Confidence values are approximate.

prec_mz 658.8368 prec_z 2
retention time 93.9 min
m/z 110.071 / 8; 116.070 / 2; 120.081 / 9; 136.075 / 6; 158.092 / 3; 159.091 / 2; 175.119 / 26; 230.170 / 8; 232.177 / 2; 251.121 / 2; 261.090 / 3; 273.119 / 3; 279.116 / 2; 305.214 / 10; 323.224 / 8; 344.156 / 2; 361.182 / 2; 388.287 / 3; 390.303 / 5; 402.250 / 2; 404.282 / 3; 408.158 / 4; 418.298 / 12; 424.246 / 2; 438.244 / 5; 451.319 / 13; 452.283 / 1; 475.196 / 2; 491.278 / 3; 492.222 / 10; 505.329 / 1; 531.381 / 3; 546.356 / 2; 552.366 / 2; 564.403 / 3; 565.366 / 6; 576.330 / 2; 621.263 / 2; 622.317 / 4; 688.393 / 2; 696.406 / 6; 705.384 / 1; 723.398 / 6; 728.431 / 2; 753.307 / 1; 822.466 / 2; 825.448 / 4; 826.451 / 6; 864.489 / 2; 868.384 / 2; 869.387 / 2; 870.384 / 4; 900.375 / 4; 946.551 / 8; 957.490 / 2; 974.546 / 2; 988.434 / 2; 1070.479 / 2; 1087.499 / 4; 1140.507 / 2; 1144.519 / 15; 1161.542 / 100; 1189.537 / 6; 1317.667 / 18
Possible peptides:
- (tmtpro)-LFMEMADR (prob. 0.99)
Calculated monoisotopic mass: 1315.6589 Da | Intensity explained: 27% | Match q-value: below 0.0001 | Protein match: Alpha-N-acetylgalactosaminidase (Naga, Q9QWR8) | Species: Mus musculus | Neutral mass: 1315.659 Da | Stretches of unproven order: A6-D7
What each peak is:
120.081	Imm-F
158.092	y1-NH3
175.119	y1
273.119	y2-NH3
305.214	tag ion
344.156	y3-NH3
361.182	y3
390.303	a1
408.158	internal FME
418.298	b1
475.196	y4-NH3
492.222	y4
565.366	b2
621.263	y5
696.406	b3
825.448	b4

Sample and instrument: The biological source of the sample is Mus musculus. Conditions of this sample: material: chondrocytes; extract: total protein (unenriched); fraction: 09. Proteolytic enzyme: trypsin. Acquired on Orbitrap Fusion Lumos.